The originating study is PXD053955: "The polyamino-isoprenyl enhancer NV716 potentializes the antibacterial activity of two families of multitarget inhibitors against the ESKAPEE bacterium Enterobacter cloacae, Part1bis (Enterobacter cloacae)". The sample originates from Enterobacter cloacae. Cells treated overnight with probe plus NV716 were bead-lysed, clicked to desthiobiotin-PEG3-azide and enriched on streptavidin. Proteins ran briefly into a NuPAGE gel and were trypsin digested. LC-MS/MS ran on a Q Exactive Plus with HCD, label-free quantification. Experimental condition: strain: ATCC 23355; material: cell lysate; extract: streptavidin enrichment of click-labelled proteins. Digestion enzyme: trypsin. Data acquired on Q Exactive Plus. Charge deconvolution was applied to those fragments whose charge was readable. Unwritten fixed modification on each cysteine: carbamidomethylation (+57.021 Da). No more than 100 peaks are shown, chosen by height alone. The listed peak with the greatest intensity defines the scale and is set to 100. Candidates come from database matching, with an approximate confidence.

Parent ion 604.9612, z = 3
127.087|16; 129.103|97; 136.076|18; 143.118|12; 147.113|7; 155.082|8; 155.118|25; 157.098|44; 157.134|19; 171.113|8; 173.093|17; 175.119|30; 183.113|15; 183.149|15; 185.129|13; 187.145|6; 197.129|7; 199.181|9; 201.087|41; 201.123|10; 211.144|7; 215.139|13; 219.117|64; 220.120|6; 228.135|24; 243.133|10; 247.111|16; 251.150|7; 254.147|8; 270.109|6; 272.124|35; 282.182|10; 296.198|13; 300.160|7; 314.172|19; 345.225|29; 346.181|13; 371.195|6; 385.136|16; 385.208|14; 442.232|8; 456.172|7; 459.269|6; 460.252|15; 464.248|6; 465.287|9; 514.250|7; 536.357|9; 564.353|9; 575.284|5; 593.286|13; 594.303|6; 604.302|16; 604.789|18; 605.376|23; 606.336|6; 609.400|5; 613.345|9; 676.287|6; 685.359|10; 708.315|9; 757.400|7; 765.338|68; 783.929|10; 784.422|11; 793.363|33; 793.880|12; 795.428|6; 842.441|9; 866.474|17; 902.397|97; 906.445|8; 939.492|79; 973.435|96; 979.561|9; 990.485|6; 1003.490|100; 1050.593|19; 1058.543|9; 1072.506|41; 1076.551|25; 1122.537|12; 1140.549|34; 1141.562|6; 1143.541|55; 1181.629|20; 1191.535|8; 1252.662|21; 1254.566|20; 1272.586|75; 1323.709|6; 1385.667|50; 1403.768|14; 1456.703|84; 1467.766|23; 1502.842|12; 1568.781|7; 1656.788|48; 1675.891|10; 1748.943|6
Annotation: 175.119 [y1+] | 464.248 [y4+] | 593.286 [y5+] | 708.315 [y6+] | 765.338 [y7+] | 902.397 [y8+] | 973.435 [y9+] | 1072.506 [y10+] | 1143.541 [y11+] | 1272.586 [y12+] | 1385.667 [y13+] | 1456.703 [y14+] | 1656.788 [y16+] | 157.098 [b2+] | 228.135 [b3+] | 575.284 [y5-H2O+] | 1254.566 [y12-H2O+] | 129.103 [a2+] | 143.118 [int(VA-CO)] | 157.134 [int(AI-CO)] | 171.113 [int(VA)] | 173.093 [int(AE-CO)] | 185.129 [int(AI)] | 201.087 [int(AE)] | 215.139 [int(IE-CO)] | 243.133 [int(IE)] | 272.124 [int(AEA)] | 300.160 [int(VAE)] | 314.172 [int(EAI)] | 371.195 [int(VAEA)] | 385.208 [int(AEAI)]
Leading candidate: GVAEAIEAVAHGDETTSR, 0.99
Modifications: none
Elemental formula: C74H121N23O30
Calculated monoisotopic mass: 1811.8650 Da
Matched intensity: 51%
Bonds covered: 14 of 17
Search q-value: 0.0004
Precursor neutral mass: 1811.862 Da